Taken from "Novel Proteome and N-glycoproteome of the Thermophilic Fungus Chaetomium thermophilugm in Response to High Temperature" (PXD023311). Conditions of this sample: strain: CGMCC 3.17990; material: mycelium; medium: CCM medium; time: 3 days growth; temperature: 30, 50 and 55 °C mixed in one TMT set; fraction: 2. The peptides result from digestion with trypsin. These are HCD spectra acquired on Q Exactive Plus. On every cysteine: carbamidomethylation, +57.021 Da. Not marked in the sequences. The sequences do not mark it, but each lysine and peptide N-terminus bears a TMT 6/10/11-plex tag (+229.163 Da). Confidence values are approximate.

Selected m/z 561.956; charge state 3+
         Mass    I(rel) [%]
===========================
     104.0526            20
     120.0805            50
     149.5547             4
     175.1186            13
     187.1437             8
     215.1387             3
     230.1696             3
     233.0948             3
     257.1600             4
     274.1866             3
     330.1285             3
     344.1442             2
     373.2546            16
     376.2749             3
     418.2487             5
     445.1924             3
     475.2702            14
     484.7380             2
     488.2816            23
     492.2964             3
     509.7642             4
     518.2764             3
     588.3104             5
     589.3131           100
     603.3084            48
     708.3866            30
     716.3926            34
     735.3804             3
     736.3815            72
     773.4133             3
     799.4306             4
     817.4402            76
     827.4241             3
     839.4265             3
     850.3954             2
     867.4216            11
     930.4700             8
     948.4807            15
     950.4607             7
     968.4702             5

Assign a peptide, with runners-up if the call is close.
1. STGNFMTLDDVVR	near certain, 99%

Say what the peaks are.
589.3131 is b4, 817.4402 is y7, 736.3815 is b5, 120.0805 is imm(F), 603.3084 is y5, 716.3926 is y6, 708.3866 is a5, 488.2816 is y4, 104.0526 is imm(M), 373.2546 is y3, 948.4807 is y8, 475.2702 is b3, 175.1186 is y1, 867.4216 is b6, 187.1437 is internal-TL-CO, 930.4700 is y8-H2O, 950.4607 is b7-H2O, 418.2487 is b2, 968.4702 is b7, 257.1600 is y2-NH3, 799.4306 is y7-H2O, 274.1866 is y2, 230.1696 is cleaved tag, 839.4265 is a6, 330.1285 is internal-DDV, 233.0948 is internal-MT, 445.1924 is internal-TLDD, 215.1387 is internal-TL, 850.3954 is b6-NH3, 344.1442 is internal-LDD

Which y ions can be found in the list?
y1, y2, y3, y4, y5, y6, y7 and y8.

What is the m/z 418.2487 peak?
The peak at m/z 418.2487 is b2: the first 2 residues (ST), charge 1+.